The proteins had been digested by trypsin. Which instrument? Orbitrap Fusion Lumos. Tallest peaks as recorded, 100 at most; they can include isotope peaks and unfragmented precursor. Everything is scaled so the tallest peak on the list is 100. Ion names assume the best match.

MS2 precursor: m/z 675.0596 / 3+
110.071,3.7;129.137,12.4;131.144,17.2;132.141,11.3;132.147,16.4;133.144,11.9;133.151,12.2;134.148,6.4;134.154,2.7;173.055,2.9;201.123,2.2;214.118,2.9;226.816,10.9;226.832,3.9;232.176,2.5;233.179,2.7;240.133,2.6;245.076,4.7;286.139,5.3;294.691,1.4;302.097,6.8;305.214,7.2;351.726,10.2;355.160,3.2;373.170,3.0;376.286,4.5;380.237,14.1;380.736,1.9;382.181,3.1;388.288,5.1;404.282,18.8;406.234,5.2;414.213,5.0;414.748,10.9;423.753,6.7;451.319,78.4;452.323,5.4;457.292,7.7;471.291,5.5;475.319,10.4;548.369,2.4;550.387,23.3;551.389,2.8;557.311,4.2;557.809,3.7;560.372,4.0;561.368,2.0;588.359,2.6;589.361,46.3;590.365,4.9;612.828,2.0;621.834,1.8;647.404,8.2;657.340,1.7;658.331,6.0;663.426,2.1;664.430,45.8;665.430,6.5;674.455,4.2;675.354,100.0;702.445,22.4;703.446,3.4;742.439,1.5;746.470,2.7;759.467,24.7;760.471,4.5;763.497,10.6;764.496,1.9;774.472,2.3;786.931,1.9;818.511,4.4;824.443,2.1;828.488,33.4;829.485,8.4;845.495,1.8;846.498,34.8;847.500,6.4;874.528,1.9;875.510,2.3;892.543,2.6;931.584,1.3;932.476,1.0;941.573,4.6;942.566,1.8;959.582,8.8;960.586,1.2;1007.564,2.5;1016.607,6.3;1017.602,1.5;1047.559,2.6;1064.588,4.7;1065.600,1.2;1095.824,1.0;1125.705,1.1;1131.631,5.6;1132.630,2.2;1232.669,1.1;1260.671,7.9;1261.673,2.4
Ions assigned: y1 451.319; y2 550.387; y3 664.430; y4 763.497; y5 892.543; y6 1007.564; y7 1064.588; b1 404.282; b2 475.319; b3 589.361; b4 702.445; b5 759.467; b6 846.498; b7 959.582; b8 1016.607; b9 1131.631; b10 1260.671; y3-NH3 647.404; y4-NH3 746.470; y5-NH3 875.510; y7-NH3 1047.559; b5-NH3 742.439; b6-H2O 828.488; b7-H2O 941.573; a1 376.286; a3 561.368; a4 674.455; a7 931.584; int(GD) 173.055; int(SL) 201.123; int(VN) 214.118; int(DQ[+0.9840]) 245.076; int(LGD) 286.139; int(GDQ[+0.9840]) 302.097; int(SLGD) 373.170; intact tag 305.214; tag reporter 129.137; tag reporter 131.144; tag reporter 132.141; tag reporter 132.147; tag reporter 133.144; tag reporter 133.151; tag reporter 134.148; tag reporter 134.154; y1 isotope 452.323; y2 isotope 551.389; b3 isotope 590.365; y3 isotope 665.430; b4 isotope 703.446; b5 isotope 760.471; y4 isotope 764.496; b6-H2O isotope 829.485; b6 isotope 847.500; b7 isotope 960.586; b8 isotope 1017.602; y7 isotope 1065.600; b9 isotope 1132.630; b10 isotope 1261.673
Candidate: [+304.2071]-VANLGSLGDQ[+0.9840]VNVK[+304.2071] (confident, 99%)
Elemental formula: C76[13C]14H153N19[15N]4O28
Theoretical neutral mass: 2022.1607 Da
Share of listed intensity explained: 70%
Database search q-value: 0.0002